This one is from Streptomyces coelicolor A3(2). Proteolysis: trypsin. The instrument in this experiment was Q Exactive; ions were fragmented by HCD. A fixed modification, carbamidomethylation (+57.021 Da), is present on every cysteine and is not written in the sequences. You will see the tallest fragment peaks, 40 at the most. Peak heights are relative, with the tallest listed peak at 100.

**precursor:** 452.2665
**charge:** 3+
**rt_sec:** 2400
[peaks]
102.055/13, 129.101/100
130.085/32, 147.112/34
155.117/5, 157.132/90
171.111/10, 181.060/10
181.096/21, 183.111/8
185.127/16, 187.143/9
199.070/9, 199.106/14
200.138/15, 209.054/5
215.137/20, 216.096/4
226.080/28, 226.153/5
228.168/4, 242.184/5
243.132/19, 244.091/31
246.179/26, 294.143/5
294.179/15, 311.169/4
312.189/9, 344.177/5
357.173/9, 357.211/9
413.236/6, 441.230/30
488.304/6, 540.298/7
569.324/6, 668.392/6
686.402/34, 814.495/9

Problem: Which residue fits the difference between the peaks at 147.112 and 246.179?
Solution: That is a gap of 99.067, so it matches valine (V) (residue mass 99.068).

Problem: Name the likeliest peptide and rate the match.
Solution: ALENIKPTLEVK
Estimated confidence: 99%

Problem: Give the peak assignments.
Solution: 147.112 [y1]; 246.179 [y2]; 488.304 [y4]; 686.402 [y6]; 814.495 [y7]; 185.127 [b2]; 129.101 [y1-H2O]; 130.085 [y1-NH3]; 228.168 [y2-H2O]; 357.211 [y3-H2O]; 668.392 [y6-H2O]; 157.132 [a2]; 294.179 [int(PTL-H2O)]; 312.189 [int(PTL)]; 344.177 [int(TLE)]; 357.173 [int(LEN)]; 441.230 [int(PTLE)]; 540.298 [int(PTLEV)]; 102.055 [immonium E]

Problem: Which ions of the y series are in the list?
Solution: y1, y2, y4, y6 and y7.

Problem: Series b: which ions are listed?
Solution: b2.